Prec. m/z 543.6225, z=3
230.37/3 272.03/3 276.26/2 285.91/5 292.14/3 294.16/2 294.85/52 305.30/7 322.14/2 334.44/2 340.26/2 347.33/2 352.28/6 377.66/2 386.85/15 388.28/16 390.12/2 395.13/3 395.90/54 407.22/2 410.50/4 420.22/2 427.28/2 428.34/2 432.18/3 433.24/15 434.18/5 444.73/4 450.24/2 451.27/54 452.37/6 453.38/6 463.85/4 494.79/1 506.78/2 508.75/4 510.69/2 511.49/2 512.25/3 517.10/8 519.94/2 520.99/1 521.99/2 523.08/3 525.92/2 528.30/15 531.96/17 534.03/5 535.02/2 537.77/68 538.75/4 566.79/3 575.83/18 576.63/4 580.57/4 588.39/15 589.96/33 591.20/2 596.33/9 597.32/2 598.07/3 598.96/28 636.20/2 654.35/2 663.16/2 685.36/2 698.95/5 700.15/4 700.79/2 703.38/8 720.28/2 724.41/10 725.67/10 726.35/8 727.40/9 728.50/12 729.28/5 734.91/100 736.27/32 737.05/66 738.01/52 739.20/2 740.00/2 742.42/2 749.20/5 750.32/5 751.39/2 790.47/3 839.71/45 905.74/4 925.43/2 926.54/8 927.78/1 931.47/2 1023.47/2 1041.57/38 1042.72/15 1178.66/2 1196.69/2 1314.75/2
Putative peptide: [TMTpro]-QYQDSDHK[TMTpro]
Estimated probability: 99%
Molecular formula: C58[13C]14H111N15[15N]4O23 | Monoisotopic mass: 1627.8451 Da | Precursor error: +0.3 ppm | Intensity explained: 44%
Marked peaks: 294.85 [y2++] | 352.28 [y3++] | 386.85 [y4-H2O++] | 395.90 [y4++] | 433.24 [b1+] | 434.18 [b1+ isotope] | 451.27 [y1+] | 452.37 [y1+ isotope] | 453.38 [y5++] | 463.85 [b5++] | 512.25 [b6-H2O++] | 537.77 [precursor-H2O+++] | 588.39 [y2+] | 589.96 [b7++] | 596.33 [b2+] | 597.32 [b2+ isotope] | 598.96 [y7++] | 703.38 [y3+] | 724.41 [b3+] | 790.47 [y4+] | 926.54 [b5+] | 1041.57 [b6+] | 1042.72 [b6+ isotope]

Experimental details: The analysed material came from Mus musculus. Experimental condition: material: liver; mixed channels: liver from 8 mouse strains (129S1/SvImJ, A/J, C57BL/6J, CAST/EiJ, NOD/ShiLtJ, NZO/HlLtJ, PWK/PhJ, WSB/EiJ). Proteolytic enzyme: trypsin. The mass spectrometer used was Orbitrap Eclipse, with CID as the fragmentation method. Fragment tolerance: 0.5 m/z.